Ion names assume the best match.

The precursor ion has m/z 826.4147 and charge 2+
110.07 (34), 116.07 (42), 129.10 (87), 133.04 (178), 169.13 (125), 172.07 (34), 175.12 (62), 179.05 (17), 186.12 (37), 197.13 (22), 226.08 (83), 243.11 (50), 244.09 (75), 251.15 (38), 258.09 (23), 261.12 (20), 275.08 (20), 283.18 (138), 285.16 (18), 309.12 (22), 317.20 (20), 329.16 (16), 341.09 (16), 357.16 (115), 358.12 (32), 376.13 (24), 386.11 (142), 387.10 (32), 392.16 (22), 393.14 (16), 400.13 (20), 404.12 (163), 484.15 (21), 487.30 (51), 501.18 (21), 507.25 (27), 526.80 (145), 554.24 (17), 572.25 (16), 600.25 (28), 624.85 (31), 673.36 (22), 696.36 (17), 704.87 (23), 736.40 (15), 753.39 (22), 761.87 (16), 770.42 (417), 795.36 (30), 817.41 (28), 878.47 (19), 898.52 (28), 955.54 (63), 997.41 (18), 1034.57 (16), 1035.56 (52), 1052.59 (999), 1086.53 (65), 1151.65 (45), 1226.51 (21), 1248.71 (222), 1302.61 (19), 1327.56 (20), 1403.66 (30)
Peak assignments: y1 175.12; y3 317.20; y5 487.30; y7 673.36; y8 770.42; y9 898.52; y10 955.54; y11 1052.59; y11^2+ 526.80; y12 1151.65; y13 1248.71; y13^2+ 624.85; y14^2+ 704.87; b2 244.09; b3 404.12; b4 501.18; b5 600.25; y8-NH3 753.39; y11-H2O 1034.57; y11-NH3 1035.56; y14-NH3^2+ 696.36; b2-H2O 226.08; b3-H2O 386.11; b4-NH3 484.15; a3 376.13; a5 572.25; precursor-H2O^2+ 817.41; internal-PV-CO 169.13; internal-GK 186.12; internal-PV 197.13; internal-C(+57.02)P 258.09; internal-NC(+57.02) 275.08; internal-PGK 283.18; internal-C(+57.02)PV 357.16; imm C(cam) 133.04
Rank 1: ENC(+57.02)PVPGKPGEAVAAR
Probability correct: 0.99
Formula: C69H114N22O23S | Calculated monoisotopic mass: 1650.8148 Da | Precursor error: +0.0 ppm | Explained intensity: 81% | Backbone bonds with an ion: 11 of 15 | Protein match: Thymidine kinase, cytosolic (TK1, P04183) | Location: 204-219 | Order not shown by the fragments: E1-N2, G10-E11, A12-V13

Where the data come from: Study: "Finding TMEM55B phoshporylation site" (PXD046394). Taxon: Homo sapiens. Conditions of this sample: strain: U2OS; material: cells; genotype: TMEM55B wild type-GFP expression (adenovirus); treatment: sodium arsenite; dose: 300 µM; time: 2 h; extract: GFP pull-down, gel band, chymotrypsin digest. Instrument and fragmentation method: Orbitrap Fusion Lumos, HCD.